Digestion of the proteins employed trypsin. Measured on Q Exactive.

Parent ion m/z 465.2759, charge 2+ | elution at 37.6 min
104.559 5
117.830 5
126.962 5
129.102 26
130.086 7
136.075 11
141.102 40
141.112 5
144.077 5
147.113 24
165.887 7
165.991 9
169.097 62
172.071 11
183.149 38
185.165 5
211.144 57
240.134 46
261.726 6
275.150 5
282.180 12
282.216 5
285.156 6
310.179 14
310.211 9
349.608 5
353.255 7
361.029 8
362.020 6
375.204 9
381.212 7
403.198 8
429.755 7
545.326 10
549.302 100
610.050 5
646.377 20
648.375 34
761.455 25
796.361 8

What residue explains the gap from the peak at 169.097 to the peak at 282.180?
The residue mass of leucine or isoleucine (L/I) is 113.084, which matches the gap of 113.083.

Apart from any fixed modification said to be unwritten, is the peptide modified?
Nope.

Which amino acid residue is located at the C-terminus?
Residue: lysine (K).

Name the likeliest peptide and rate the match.
APLVPAAYK
Confidence: 0.99
Next best: none in contention

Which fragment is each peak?
129.102 = y1-H2O | 130.086 = y1-NH3 | 136.075 = imm Y | 141.102 = a2 | 147.113 = y1 | 169.097 = b2 | 183.149 = int. PL-CO | 211.144 = int. PL | 240.134 = int. PAA | 275.150 = y5++ | 282.180 = b3 | 310.179 = y2 | 310.211 = int. PLV | 381.212 = y3 | 403.198 = int. PAAY | 429.755 = y8++ | 549.302 = y5 | 648.375 = y6 | 761.455 = y7